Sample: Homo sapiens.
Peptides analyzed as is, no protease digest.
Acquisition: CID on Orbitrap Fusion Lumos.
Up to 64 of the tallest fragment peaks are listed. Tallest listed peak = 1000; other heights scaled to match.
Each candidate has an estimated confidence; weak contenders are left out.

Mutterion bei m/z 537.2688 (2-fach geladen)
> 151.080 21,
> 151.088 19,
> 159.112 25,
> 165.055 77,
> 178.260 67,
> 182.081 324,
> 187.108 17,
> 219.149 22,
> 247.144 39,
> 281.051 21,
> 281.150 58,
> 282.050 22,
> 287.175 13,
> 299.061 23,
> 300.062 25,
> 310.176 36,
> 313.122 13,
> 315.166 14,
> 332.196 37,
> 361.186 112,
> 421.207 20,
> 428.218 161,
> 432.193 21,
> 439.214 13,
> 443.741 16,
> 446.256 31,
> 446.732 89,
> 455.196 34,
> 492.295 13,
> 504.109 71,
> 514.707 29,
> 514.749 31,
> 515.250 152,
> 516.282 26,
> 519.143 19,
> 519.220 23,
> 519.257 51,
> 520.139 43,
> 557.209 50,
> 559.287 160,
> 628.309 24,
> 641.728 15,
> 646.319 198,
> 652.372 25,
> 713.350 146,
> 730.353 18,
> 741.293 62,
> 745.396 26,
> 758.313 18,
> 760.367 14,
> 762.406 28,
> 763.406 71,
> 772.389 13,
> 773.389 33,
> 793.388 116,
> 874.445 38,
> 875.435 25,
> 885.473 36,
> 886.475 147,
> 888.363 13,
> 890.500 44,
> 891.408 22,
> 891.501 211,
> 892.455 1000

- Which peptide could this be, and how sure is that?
  1. FVNPTSFVY (very strong, 99%)

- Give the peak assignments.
  b8 892.46 | y1 182.08 | b6 646.32 | y3 428.22 | b5 559.29 | y4 515.25 | y6 713.35 | b7 793.39 | b3 361.19 | y2 281.15 | b2 247.14 | b8-H2O 874.45 | b8-NH3 875.44 | b6-H2O 628.31 | a2 219.15
Looks chimeric with: SVLDSFLKY (2+, m/z 536.29): b2 187.11 | y2 310.18 | b7 762.41 | y6 772.39 | y7 885.47 | b8 890.50